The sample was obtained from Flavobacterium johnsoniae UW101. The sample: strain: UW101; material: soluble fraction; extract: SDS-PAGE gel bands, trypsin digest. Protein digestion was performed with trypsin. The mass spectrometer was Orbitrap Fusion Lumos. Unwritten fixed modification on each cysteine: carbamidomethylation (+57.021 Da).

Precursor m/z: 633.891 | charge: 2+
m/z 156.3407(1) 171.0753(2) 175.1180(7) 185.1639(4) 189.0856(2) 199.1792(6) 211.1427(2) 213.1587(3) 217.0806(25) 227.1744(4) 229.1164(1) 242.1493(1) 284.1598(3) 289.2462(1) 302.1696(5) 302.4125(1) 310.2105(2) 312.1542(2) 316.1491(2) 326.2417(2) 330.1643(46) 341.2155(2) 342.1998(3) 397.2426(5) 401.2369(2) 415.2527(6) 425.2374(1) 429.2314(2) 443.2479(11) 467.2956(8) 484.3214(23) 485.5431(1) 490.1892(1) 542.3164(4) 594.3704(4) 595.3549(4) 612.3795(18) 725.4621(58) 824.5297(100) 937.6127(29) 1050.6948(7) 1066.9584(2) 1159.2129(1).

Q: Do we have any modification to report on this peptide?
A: Modifications to report: none.

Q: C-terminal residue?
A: R (arginine).

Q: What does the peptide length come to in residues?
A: A total of 11 residues.

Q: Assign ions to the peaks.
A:
* 175.1180 = y1 +R
* 484.3214 = y4 +PLV
* 612.3795 = y5 +Q
* 725.4621 = y6 +I
* 824.5297 = y7 +V
* 937.6127 = y8 +I
* 1050.6948 = y9 +L
* 217.0806 = b2 +TD
* 330.1643 = b3 +L
* 443.2479 = b4 +I
* 542.3164 = b5 +V
* 467.2956 = y4-NH3
* 595.3549 = y5-NH3
* 312.1542 = b3-H2O
* 425.2374 = b4-H2O
* 189.0856 = a2
* 302.1696 = a3
* 415.2527 = a4
* 185.1639 = IV-CO internal
* 199.1792 = LI-CO internal
* 211.1427 = PL internal
* 213.1587 = IV internal
* 227.1744 = LI internal
* 229.1164 = DL internal
* 242.1493 = IQ internal
* 310.2105 = PLV internal
* 326.2417 = LIV internal
* 341.2155 = VIQ internal
* 342.1998 = DLI internal

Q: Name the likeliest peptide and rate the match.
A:
1. TDLIVIQPLVR, 0.99

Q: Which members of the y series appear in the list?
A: y1, y4, y5, y6, y7, y8 and y9.

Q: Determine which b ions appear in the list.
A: b2, b3, b4 and b5.